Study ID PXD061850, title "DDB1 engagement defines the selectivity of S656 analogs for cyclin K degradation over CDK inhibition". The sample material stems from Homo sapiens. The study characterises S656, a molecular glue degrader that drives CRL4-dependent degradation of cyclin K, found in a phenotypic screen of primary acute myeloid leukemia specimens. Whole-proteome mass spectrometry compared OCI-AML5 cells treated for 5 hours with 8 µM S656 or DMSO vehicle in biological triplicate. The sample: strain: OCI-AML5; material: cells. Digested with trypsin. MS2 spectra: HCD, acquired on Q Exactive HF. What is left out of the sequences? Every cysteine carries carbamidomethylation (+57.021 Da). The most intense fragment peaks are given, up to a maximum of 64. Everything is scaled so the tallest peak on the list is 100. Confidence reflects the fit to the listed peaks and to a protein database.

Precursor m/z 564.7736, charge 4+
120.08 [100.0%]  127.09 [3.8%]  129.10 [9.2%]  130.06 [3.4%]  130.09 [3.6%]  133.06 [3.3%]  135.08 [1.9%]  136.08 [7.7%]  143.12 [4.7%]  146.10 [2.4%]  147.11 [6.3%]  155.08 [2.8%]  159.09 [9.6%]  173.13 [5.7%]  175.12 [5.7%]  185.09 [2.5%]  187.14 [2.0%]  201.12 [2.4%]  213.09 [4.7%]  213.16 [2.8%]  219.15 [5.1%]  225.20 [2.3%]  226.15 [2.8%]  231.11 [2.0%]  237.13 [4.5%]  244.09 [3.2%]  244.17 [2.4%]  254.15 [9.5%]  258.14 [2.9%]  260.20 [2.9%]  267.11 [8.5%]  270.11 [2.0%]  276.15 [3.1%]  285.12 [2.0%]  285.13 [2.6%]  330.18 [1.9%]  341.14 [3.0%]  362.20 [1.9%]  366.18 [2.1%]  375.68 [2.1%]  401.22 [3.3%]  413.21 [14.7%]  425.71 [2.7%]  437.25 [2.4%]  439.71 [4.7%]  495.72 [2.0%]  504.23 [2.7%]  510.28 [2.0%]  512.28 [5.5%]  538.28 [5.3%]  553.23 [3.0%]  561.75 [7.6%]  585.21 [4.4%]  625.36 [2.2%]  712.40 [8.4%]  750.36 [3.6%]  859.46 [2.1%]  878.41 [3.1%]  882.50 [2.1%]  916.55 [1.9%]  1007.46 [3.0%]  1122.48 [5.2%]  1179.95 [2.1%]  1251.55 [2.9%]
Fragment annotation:
mz,ion
147.11,y1
276.15,y2
413.21,y3
512.28,y4
625.36,y5
712.40,y6
859.46,y7
254.15,b2
401.22,b3
538.28,b4
750.36,b6
375.68,b6++
878.41,b7
439.71,b7++
1007.46,b8
504.23,b8++
1122.48,b9
561.75,b9++
129.10,y1-H2O
130.09,y1-NH3
258.14,y2-H2O
495.72,b8-NH3++
553.23,b9-NH3++
226.15,a2
510.28,a4
173.13,int SL-CO
185.09,int PD-CO
201.12,int SL
213.09,int PD
213.16,int LV
237.13,int VH
244.09,int DQ
267.11,int HE
285.13,int FH
341.14,int PDQ
366.18,int VHE
437.25,int SLVH
585.21,int PDQED
120.08,Imm-F
Rank 1: (+26.02)-LNFHPDQEDQFFSLVHEK (85%)
Modifications: an acetaldehyde adduct on the N-terminus
Calculated mass: 2255.0647 Da
Precursor mass error: +0.2 ppm
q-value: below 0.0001
Taxon: Homo sapiens
Observed mass: 2255.065 Da
Order not fixed by the main ion series: L1-N2, P5-D6, Q10-F11